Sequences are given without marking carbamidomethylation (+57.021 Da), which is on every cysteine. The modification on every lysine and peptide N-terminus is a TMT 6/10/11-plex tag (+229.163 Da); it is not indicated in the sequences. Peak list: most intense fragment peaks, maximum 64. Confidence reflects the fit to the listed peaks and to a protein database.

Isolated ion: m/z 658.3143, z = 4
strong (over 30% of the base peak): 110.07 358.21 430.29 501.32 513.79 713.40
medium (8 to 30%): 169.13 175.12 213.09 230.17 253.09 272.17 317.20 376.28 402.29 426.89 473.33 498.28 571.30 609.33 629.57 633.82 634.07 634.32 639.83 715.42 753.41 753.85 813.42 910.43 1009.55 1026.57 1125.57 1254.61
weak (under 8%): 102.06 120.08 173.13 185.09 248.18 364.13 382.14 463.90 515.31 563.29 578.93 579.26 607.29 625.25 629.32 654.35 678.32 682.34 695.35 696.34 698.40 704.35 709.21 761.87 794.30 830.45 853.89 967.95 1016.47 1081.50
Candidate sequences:
  SLAPDLS[Phospho]DDEHDPVDSISRPR | 0.99
Mods: phosphorylation on S7; Elemental formula: C104[13C]4H174N30[15N]O43P; Intensity explained: 85%; Bond coverage: 14 of 20; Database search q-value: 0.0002
Peak labels: 513.79 (y9^2); 501.32 (b3); 110.07 (H immonium); 713.40 (b5); 358.21 (y6^2); 430.29 (b2); 634.07 (parent-H3PO4^4+i); 571.30 (y10^2); 230.17 (whole tag); 253.09 (internal-HD); 634.32 (parent-H3PO4^4+2i); 633.82 (parent-H3PO4^4); 1026.57 (y9); 639.83 (y11^2); 317.20 (b1); 753.85 (b12-H3PO4^2); 715.42 (y6); 426.89 (y11^3); 498.28 (y4-NH3); 175.12 (y1); 473.33 (a3); 213.09 (internal-PD); 272.17 (y2); 910.43 (y16-H3PO4^2); 1009.55 (y9-NH3); 1254.61 (b10-H3PO4); 813.42 (y7-NH3); 402.29 (a2); 1125.57 (b9-H3PO4); 761.87 (y13^2); 364.13 (internal-DEH-H2O); 579.26 (y20^4); 704.35 (y12^2); 1016.47 (y18-H3PO4^2); 515.31 (y4); 967.95 (y17-H3PO4^2); 382.14 (internal-DEH); 695.35 (y12-H2O^2); 185.09 (internal-PD-CO); 102.06 (E immonium); 830.45 (y7); 853.89 (y15-H3PO4^2); 696.34 (b11-H3PO4^2); 698.40 (y6-NH3)

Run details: This one is from Rattus norvegicus. Experimental condition: strain: INS-1E; material: cell lysate; medium: Krebs-Ringer bicarbonate HEPES buffer; extract: TiO2 phosphopeptide-enriched; multiplexed conditions: high glucose 16.7 mM and low glucose 2.5 mM at 5, 30 and 60 min. The protease here was trypsin. MS used: LTQ Orbitrap Elite.